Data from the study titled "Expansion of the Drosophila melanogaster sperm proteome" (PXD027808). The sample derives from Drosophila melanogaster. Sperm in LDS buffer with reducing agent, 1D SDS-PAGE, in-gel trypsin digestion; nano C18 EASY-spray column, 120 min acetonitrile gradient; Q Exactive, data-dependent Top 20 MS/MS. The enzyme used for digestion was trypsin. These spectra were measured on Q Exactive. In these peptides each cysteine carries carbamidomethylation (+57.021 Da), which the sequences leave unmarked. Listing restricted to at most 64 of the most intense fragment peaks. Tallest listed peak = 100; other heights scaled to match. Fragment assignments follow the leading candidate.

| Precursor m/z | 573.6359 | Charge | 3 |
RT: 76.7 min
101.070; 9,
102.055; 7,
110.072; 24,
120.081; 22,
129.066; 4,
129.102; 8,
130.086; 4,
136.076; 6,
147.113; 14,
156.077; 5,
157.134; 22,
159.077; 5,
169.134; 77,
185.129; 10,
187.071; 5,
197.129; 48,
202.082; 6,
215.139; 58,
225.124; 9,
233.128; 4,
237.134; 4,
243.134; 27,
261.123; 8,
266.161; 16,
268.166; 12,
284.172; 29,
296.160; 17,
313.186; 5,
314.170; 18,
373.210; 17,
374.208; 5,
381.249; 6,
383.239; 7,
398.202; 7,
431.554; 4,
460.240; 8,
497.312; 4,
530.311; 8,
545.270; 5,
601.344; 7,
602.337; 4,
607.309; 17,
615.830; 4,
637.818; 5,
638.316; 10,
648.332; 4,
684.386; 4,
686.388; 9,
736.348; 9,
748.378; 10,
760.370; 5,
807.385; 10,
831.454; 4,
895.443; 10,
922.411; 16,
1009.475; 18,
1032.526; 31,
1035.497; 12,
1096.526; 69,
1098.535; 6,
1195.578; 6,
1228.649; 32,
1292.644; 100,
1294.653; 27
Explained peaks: [(1292.644, "y11"), (169.134, "int. PV-CO"), (1096.526, "y9"), (215.139, "a2"), (197.129, "int. PV"), (1228.649, "y11-CH4SO"), (1032.526, "y9-CH4SO"), (284.172, "y2"), (243.134, "b2"), (110.072, "imm. H"), (120.081, "imm. F"), (314.170, "b3"), (296.160, "b3-H2O"), (266.161, "y2-H2O"), (147.113, "y1"), (748.378, "y6"), (638.316, "y11-NH3^2"), (895.443, "y7"), (225.124, "b2-H2O"), (129.102, "y1-H2O"), (530.311, "y4"), (102.055, "a1"), (383.239, "y3"), (398.202, "int. PVSN"), (601.344, "y5"), (381.249, "int. ALPV"), (1195.578, "y10"), (202.082, "int. SN"), (545.270, "int. PVSNF"), (637.818, "y11-H2O^2"), (237.134, "int. VH"), (130.086, "y1-NH3"), (684.386, "y6-CH4SO"), (831.454, "y7-CH4SO")]
Putative IDs:
#1 ELALPVSNFM[Oxidation]AFVHK (prob. 99%)
Precursor error: -0.2 ppm
Bonds covered: 12 of 14
Protein match: Male fertility factor kl5 (kl-5, Q5LJN5)
Location: 3078-3092
Taxon: Drosophila melanogaster
Stretches of unproven order: E1-L2, S7-N8
Probably mixed in: ALQPYILDAEFSPEK, charge 3, m/z 574.30; its peaks: b2 185.129, b3 313.186, y3 373.210, y4 460.240, y5 607.309, b6 686.388, y6 736.348, y7 807.385, y8 922.411, y9 1035.497